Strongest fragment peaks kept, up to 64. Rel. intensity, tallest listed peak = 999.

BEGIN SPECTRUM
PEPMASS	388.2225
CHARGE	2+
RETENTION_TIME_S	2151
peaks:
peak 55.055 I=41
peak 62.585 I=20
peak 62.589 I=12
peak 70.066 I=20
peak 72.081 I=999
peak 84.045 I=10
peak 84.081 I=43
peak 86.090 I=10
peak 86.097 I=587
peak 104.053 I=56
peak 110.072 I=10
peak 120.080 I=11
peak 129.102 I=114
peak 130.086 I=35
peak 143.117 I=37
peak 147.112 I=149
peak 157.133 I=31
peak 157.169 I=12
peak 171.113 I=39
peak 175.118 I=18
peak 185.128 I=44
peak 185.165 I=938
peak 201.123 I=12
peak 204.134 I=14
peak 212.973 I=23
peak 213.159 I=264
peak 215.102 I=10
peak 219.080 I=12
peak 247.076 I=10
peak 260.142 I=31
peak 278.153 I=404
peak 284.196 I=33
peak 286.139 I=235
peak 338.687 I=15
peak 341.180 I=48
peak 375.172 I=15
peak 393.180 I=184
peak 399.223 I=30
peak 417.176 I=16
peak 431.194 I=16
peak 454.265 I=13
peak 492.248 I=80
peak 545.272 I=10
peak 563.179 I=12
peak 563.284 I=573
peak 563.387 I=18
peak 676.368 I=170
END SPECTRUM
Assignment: VLAVDMK, confident
Mods: none
Calculated monoisotopic mass: 774.4310 Da
Mass error: -0.7 ppm
Bonds covered: 6 of 6
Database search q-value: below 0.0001
Organism: Bos taurus
Observed mass: 774.430 Da
Order not shown by the fragments: none
Annotated peaks: 147.112 is y1, 278.153 is y2, 393.180 is y3, 492.248 is y4, 563.284 is y5, 676.368 is y6, 338.687 is y6(2+), 213.159 is b2, 284.196 is b3, 129.102 is y1-H2O, 130.086 is y1-NH3, 260.142 is y2-H2O, 375.172 is y3-H2O, 545.272 is y5-H2O, 185.165 is a2, 143.117 is internal AV-CO, 157.133 is internal LA-CO, 171.113 is internal AV, 185.128 is internal LA, 215.102 is internal VD, 219.080 is internal DM-CO, 247.076 is internal DM, 286.139 is internal AVD, 399.223 is internal LAVD, 417.176 is internal AVDM, 72.081 is imm(V), 84.081 is imm(K-NH3), 86.097 is imm(L/I), 104.053 is imm(M)

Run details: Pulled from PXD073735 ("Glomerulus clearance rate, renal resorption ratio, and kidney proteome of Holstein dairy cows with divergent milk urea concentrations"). The sample under study is from Bos taurus. The peptides come from proteins digested with trypsin. Run on Q Exactive HF.